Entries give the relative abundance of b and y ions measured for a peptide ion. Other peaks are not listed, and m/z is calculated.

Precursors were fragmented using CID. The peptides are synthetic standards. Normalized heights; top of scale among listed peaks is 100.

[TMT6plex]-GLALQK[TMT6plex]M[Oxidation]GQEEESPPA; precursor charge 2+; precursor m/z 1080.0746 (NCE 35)
{371.19, 2} [y4]; {400.28, 1} [b2]; {471.31, 5} [b3]; {584.40, 5} [b4]; {637.39, 1} [b8^2+]
{701.42, 3} [b9^2+]; {712.46, 4} [b5]; {765.94, 11} [b10^2+]; {830.46, 19} [b11^2+]; {880.44, 4} [y14^2+]
{886.38, 5} [y8]; {894.98, 45} [b12^2+]; {938.50, 100} [b13^2+]; {987.02, 12} [b14^2+]; {1035.55, 5} [b15^2+]
{1069.71, 3} [b6]; {1216.75, 3} [b7]; {1273.77, 1} [b8]; {1401.83, 1} [b9]; {1447.69, 2} [y11]
{1575.75, 2} [y12]; {1659.91, 1} [b11]; {1759.87, 2} [y14]; {1788.96, 3} [b12]; {1875.99, 16} [b13]

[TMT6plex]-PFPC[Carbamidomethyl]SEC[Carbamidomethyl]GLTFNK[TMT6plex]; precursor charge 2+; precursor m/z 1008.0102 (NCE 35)
{376.28, 14} [y1]; {474.29, 51} [b2]; {490.32, 15} [y2]; {571.34, 1} [b3]; {637.39, 21} [y3]
{731.37, 10} [b4]; {738.43, 30} [y4]; {771.37, 6} [y11^2+]; {818.41, 8} [b5]; {851.52, 7} [y5]
{908.54, 22} [y6]; {947.45, 30} [b6]; {1068.57, 30} [y7]; {1107.48, 11} [b7]; {1164.50, 12} [b8]
{1197.61, 11} [y8]; {1277.59, 22} [b9]; {1284.65, 18} [y9]; {1378.63, 15} [b10]; {1444.68, 5} [y10]
{1525.70, 14} [b11]; {1541.73, 100} [y11]; {1639.74, 15} [b12]; {1688.80, 8} [y12]

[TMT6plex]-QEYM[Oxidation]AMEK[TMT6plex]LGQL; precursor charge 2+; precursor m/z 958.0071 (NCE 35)
{358.23, 4} [b1]; {430.27, 1} [y4]; {458.79, 1} [y6^2+]; {487.27, 43} [b2]; {559.83, 3} [y8^2+]
{650.33, 14} [b3]; {714.88, 7} [y10^2+]; {743.38, 29} [b8^2+]; {779.40, 2} [y11^2+]; {787.52, 30} [y5]
{797.37, 11} [b4]; {799.92, 52} [b9^2+]; {828.43, 21} [b10^2+]; {868.41, 8} [b5]; {892.46, 100} [b11^2+]
{916.57, 30} [y6]; {999.45, 5} [b6]; {1047.61, 14} [y7]; {1118.64, 17} [y8]; {1128.49, 15} [b7]
{1265.68, 6} [y9]; {1428.74, 9} [y10]; {1485.75, 1} [b8]; {1557.79, 2} [y11]

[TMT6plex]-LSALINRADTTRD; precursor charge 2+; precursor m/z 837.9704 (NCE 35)
{343.25, 5} [b1]; {430.29, 3} [b2]; {474.73, 1} [y8^2+]; {492.24, 27} [y4]; {499.32, 4} [b7^2+]
{501.32, 3} [b3]; {592.35, 17} [b9^2+]; {607.27, 5} [y5]; {614.41, 8} [b4]; {623.33, 1} [y11^2+]
{642.88, 2} [b10^2+]; {666.85, 2} [y12^2+]; {678.31, 5} [y6]; {693.40, 3} [b11^2+]; {727.49, 8} [b5]
{771.45, 100} [b12^2+]; {841.53, 2} [b6]; {997.64, 4} [b7]; {1068.67, 1} [b8]; {1183.70, 49} [b9]
{1284.75, 1} [b10]; {1385.80, 2} [b11]

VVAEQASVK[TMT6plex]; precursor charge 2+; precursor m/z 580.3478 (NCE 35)
{199.14, 3} [b2]; {270.18, 4} [b3]; {376.28, 100} [y1]; {381.24, 6} [y5^2+]; {399.22, 8} [b4]
{445.76, 3} [y6^2+]; {475.34, 30} [y2]; {481.28, 12} [y7^2+]; {527.28, 14} [b5]; {530.81, 2} [y8^2+]
{562.38, 64} [y3]; {598.32, 19} [b6]; {633.41, 40} [y4]; {685.35, 12} [b7]; {761.47, 21} [y5]
{784.42, 28} [b8]; {890.51, 6} [y6]; {961.55, 9} [y7]

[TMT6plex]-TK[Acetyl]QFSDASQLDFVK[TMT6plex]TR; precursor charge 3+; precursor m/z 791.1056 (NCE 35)
{276.17, 3} [y2]; {315.19, 1} [b3^2+]; {317.22, 1} [y3^2+]; {331.22, 3} [b1]; {366.75, 3} [y4^2+]
{388.73, 5} [b4^2+]; {432.24, 4} [b5^2+]; {440.28, 92} [y5^2+]; {489.76, 4} [b6^2+]; {497.80, 5} [y6^2+]
{501.32, 15} [b2]; {525.28, 5} [b7^2+]; {554.34, 4} [y7^2+]; {568.79, 3} [b8^2+]; {618.37, 8} [y8^2+]
{629.38, 23} [b3]; {632.82, 3} [b9^2+]; {633.42, 12} [y3]; {661.89, 11} [y9^2+]; {689.36, 8} [b10^2+]
{697.40, 100} [y10^2+]; {732.49, 9} [y4]; {746.88, 6} [b11^2+]; {754.92, 17} [y11^2+]; {776.45, 31} [b4]
{798.43, 28} [y12^2+]; {820.41, 2} [b12^2+]; {863.48, 9} [b5]; {869.95, 1} [b13^2+]; {871.97, 6} [y13^2+]
{879.56, 14} [y5]; {936.00, 18} [y14^2+]; {978.51, 52} [b6]; {994.59, 19} [y6]; {1021.05, 18} [y15^2+]
{1048.58, 9} [b14^2+]; {1049.55, 14} [b7]; {1099.10, 17} [b15^2+]; {1107.67, 86} [y7]; {1136.58, 6} [b8]
{1235.73, 3} [y8]; {1264.64, 3} [b9]; {1322.76, 5} [y9]; {1377.72, 2} [b10]; {1393.80, 3} [y10]
{1492.75, 19} [b11]; {1595.86, 1} [y12]

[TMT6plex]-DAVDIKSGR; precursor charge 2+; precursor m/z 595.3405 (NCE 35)
{175.12, 34} [y1]; {232.14, 1} [y2]; {338.19, 12} [y6^2+]; {345.20, 83} [b1]; {387.73, 5} [y7^2+]
{416.23, 47} [b2]; {436.26, 2} [b6^2+]; {447.27, 2} [y4]; {479.77, 2} [b7^2+]; {508.28, 3} [b8^2+]
{515.30, 47} [b3]; {560.35, 5} [y5]; {630.33, 6} [b4]; {675.38, 54} [y6]; {774.45, 52} [y7]
{845.48, 70} [y8]; {871.51, 2} [b6]; {1015.56, 100} [b8]

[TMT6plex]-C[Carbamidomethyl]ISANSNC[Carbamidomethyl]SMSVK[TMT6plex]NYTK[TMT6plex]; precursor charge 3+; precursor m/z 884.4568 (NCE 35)
{376.28, 52} [y1]; {390.20, 62} [b1]; {477.32, 48} [y2]; {503.28, 43} [b2]; {556.35, 48} [y5^2+]
{590.32, 57} [b3]; {605.88, 19} [y6^2+]; {640.39, 52} [y3]; {649.40, 76} [y7^2+]; {661.35, 33} [b4]
{714.92, 33} [y8^2+]; {754.43, 86} [y4]; {758.43, 48} [y9^2+]; {775.40, 62} [b5]; {838.45, 52} [y10^2+]
{895.47, 19} [y11^2+]; {938.99, 43} [y12^2+]; {949.47, 90} [b13^2+]; {976.47, 29} [b7]; {996.01, 52} [y13^2+]
{1006.49, 33} [b14^2+]; {1031.53, 57} [y14^2+]; {1075.04, 100} [y15^2+]; {1088.02, 57} [b15^2+]; {1111.69, 81} [y5]
{1131.58, 95} [y16^2+]; {1136.50, 24} [b8]; {1138.55, 57} [b16^2+]; {1210.76, 33} [y6]; {1223.53, 19} [b9]
{1297.79, 38} [y7]; {1354.58, 14} [b10]; {1428.83, 10} [y8]; {1441.61, 10} [b11]; {1515.86, 10} [y9]
{1540.68, 19} [b12]

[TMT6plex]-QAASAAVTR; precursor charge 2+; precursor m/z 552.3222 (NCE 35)
{175.12, 37} [y1]; {223.64, 1} [y4^2+]; {259.16, 21} [y5^2+]; {276.17, 36} [y2]; {302.67, 1} [y6^2+]
{338.19, 2} [y7^2+]; {358.23, 56} [b1]; {373.71, 2} [y8^2+]; {375.24, 5} [y3]; {429.27, 34} [b2]
{446.27, 9} [y4]; {500.30, 33} [b3]; {517.31, 27} [y5]; {587.34, 17} [b4]; {604.34, 22} [y6]
{658.37, 41} [b5]; {675.38, 41} [y7]; {729.41, 89} [b6]; {746.42, 100} [y8]; {828.48, 86} [b7]
{929.53, 54} [b8]

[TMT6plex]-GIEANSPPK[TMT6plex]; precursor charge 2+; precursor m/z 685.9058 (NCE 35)
{287.19, 17} [b1]; {376.28, 64} [y1]; {386.23, 3} [y5^2+]; {400.28, 23} [b2]; {473.33, 53} [y2]
{486.27, 2} [y7^2+]; {529.32, 61} [b3]; {570.38, 100} [y3]; {600.36, 34} [b4]; {657.41, 62} [y4]
{714.40, 56} [b5]; {771.46, 30} [y5]; {801.43, 81} [b6]; {842.49, 41} [y6]; {898.48, 5} [b7]
{971.54, 25} [y7]; {995.54, 3} [b8]; {1084.62, 12} [y8]